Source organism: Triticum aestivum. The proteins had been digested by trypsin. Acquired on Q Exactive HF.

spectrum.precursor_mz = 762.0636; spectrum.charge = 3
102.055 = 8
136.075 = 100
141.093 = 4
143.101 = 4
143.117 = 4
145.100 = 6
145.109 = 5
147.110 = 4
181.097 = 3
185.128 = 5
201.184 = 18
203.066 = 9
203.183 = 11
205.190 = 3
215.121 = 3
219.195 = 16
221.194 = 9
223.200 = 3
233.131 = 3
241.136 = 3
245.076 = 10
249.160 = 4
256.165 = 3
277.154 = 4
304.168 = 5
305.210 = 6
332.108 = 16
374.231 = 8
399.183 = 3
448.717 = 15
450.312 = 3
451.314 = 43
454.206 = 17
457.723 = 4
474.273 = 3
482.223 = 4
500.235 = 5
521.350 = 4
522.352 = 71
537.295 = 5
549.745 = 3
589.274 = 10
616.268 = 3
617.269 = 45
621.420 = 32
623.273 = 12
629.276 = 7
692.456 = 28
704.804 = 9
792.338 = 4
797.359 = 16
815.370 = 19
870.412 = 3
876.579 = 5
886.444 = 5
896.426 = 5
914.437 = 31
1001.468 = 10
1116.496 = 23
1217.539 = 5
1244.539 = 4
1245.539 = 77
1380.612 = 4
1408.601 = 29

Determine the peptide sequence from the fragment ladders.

The precursor is at m/z 762.0636, its charge is 3+, and its neutral mass is 2283.169 Da.

y ions: C-terminus first, starting mass water plus a proton (19.018):
y1 451.314: +432.296 = K(+304.21)
y2 522.352: +71.038 = A
y3 621.420: +99.068 = V
y4 692.456: +71.036 = A
y6 876.579: +184.123 = a gap consistent with A + L/I
The gap from the last y ion to the whole peptide (MH+) is 1407.60, which corresponds to a gap, left open

The b-ion series, read from the N-terminus, with a start of 1.007 (one proton):
b1 454.206: +453.199 = C(+45.99) with the terminal +304.21
b2 617.269: +163.063 = Y
b4 815.370: +198.101 = a gap consistent with P + T
b5 914.437: +99.067 = V
b6 1001.468: +87.031 = S
b7 1116.496: +115.028 = D
b8 1245.539: +129.043 = E
b9 1408.601: +163.062 = Y

From these steps alone: [iTRAQ8plex]-C[Methylthio]Y[198.101 Da]VSDEY[184.123 Da]AVAK[iTRAQ8plex].

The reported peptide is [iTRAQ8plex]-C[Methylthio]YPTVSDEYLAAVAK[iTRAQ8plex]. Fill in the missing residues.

PT weighs 198.100, for the gap of 198.101.
LA weighs 184.121, for the gap of 184.123.
The whole peptide comes to 2283.174 Da, against 2283.169 measured.

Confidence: secure, 99%
What each peak is: 102.055 -> Imm-E; 136.075 -> Imm-Y; 185.128 -> int LA; 203.066 -> int SD; 245.076 -> int DE; 249.160 -> int YL-CO; 256.165 -> int LAA; 277.154 -> int YL; 305.210 -> cleaved tag; 332.108 -> int SDE; 451.314 -> y1; 454.206 -> b1; 500.235 -> int PTVSD; 522.352 -> y2; 589.274 -> a2; 617.269 -> b2; 621.420 -> y3; 629.276 -> int PTVSDE; 692.456 -> y4; 797.359 -> b4-H2O; 815.370 -> b4; 876.579 -> y6; 886.444 -> a5; 896.426 -> b5-H2O; 914.437 -> b5; 1001.468 -> b6; 1116.496 -> b7; 1217.539 -> a8; 1245.539 -> b8; 1380.612 -> a9; 1408.601 -> b9